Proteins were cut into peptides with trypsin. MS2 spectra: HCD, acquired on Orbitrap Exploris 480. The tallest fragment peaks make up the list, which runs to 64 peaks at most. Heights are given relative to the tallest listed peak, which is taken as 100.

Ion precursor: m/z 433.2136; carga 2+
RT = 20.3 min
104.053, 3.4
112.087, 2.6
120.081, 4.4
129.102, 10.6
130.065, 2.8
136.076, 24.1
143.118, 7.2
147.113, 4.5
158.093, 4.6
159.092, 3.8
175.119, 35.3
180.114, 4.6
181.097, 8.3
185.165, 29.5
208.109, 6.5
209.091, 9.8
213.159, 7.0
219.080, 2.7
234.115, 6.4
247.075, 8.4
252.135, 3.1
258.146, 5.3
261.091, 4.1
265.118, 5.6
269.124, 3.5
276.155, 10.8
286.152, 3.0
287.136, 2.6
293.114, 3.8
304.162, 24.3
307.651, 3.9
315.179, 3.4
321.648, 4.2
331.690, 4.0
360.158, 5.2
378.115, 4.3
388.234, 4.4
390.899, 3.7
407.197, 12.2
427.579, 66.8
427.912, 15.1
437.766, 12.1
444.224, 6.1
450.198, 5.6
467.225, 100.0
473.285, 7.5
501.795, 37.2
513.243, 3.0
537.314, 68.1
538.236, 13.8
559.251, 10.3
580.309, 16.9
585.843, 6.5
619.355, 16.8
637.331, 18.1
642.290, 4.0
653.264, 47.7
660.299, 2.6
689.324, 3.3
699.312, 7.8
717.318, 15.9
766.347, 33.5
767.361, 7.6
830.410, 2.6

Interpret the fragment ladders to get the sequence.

Precursor: m/z 433.2136; charge: 2+; neutral mass: 864.413 Da.

Start at 19.018 (water plus a proton) and follow the y series from the C-terminus:
y1 147.113: +128.095 = K
y2 276.155: +129.042 = E
y3 407.197: +131.042 = M
y4 538.236: +131.039 = M
y5 653.264: +115.028 = D
y6 766.347: +113.083 = L/I
Subtracting the last y ion from MH+: 99.07 = V

Match: VLDMMEK, calculated mass 864.409 Da. Caveat: nothing in these steps tells L from I.

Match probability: 99%
Interpreted peaks: M immonium = 104.053, y1-18 = 129.102, y1 = 147.113, a2 = 185.165, b2 = 213.159, y2-18 = 258.146, y2 = 276.155, LDM internal = 360.158, DMM internal = 378.115, y3 = 407.197, y4 = 538.236, y5 = 653.264, y6 = 766.347
Apparently also in the isolation window: KWEDTGLYER (3+, m/z 432.88): y1 = 175.119, y2 = 304.162, b2 = 315.179, b3 = 444.224, y3 = 467.225, b4 = 559.251, y4 = 580.309, y5 = 637.331, b5 = 660.299, b6 = 717.318, b7 = 830.410